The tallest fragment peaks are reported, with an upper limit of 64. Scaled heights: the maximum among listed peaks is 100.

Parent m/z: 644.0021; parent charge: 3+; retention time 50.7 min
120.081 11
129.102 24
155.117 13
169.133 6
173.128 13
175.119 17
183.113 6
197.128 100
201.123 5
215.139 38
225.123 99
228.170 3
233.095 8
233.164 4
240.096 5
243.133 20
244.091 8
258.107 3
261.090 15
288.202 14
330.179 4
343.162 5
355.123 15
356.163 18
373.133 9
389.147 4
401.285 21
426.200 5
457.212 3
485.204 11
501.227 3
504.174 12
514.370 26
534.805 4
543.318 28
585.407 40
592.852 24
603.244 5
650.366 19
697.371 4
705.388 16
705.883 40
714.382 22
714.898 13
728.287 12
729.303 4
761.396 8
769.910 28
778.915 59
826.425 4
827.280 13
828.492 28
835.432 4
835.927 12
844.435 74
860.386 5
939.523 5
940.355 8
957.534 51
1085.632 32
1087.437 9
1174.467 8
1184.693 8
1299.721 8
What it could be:
1) (ac)-SLMEQDVKENEALLLR [0.99]
Formula: C82H140N22O29S; Calculated mass: 1928.9877 Da; Mass error: -1.7 ppm; Explained intensity: 74%; Bond coverage: 12 of 15; From protein: Fermitin family homolog 2 (FERMT2, Q96AC1); Location: 258-273; Protein's organism: Homo sapiens; Measured neutral mass: 1928.984 Da
Annotation:
y(1) 175.119
a(2) 215.139
b(2)-H2O 225.123
internal VK 228.170
internal ME-CO 233.095
internal EQ-H2O 240.096
b(2) 243.133
internal QD 244.091
internal EQ 258.107
internal ME 261.090
y(2) 288.202
internal QDV 343.162
internal EQD-H2O 355.123
b(3)-H2O 356.163
internal EQD 373.133
internal MEQ 389.147
y(3) 401.285
b(4)-H2O 485.204
internal KENE 501.227
internal MEQD 504.174
y(4) 514.370
y(9)-NH3++ 534.805
y(9)++ 543.318
y(5) 585.407
y(10)++ 592.852
y(11)++ 650.366
y(12)-H2O++ 705.388
y(12)-NH3++ 705.883
b(6)-H2O 728.287
y(13)-H2O++ 769.910
y(13)++ 778.915
y(7) 828.492
y(14)-H2O++ 835.432
y(14)-NH3++ 835.927
y(14)++ 844.435
y(8)-H2O 939.523
y(8) 957.534
y(9) 1085.632
y(10) 1184.693
y(11) 1299.721

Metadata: The sample under study is from Homo sapiens. Peptides were generated by digestion with trypsin. For these spectra the fragmentation method was HCD.